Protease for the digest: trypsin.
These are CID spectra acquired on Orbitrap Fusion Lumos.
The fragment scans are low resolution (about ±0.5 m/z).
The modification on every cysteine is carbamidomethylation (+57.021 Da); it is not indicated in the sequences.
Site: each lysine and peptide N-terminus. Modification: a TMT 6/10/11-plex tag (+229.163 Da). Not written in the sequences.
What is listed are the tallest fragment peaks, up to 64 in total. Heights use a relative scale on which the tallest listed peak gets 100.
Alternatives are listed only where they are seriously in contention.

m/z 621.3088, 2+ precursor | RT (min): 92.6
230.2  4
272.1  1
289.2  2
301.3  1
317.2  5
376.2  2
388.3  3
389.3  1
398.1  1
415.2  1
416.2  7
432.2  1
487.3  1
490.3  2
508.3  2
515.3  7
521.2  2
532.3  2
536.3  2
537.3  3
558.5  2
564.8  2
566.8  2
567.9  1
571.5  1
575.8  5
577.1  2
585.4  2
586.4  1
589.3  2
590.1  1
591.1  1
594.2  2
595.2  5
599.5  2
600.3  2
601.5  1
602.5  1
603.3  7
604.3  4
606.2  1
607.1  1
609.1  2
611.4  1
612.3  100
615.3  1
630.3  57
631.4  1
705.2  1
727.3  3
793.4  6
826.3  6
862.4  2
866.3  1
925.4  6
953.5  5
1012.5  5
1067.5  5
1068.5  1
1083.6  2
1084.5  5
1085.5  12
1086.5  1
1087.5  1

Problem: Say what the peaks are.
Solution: b1 at 317.2, a2 at 388.3, b2 at 416.2, b3 at 515.3, y4-NH3 at 595.2, b4 at 630.3, b4 13C at 631.4, y5 at 727.3, b5 at 793.4, y6 at 826.3, b6 at 953.5, b7 at 1067.5, b7 13C at 1068.5

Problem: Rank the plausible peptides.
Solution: SVVDYCNR
Estimated probability: 0.99
Could also be: none in contention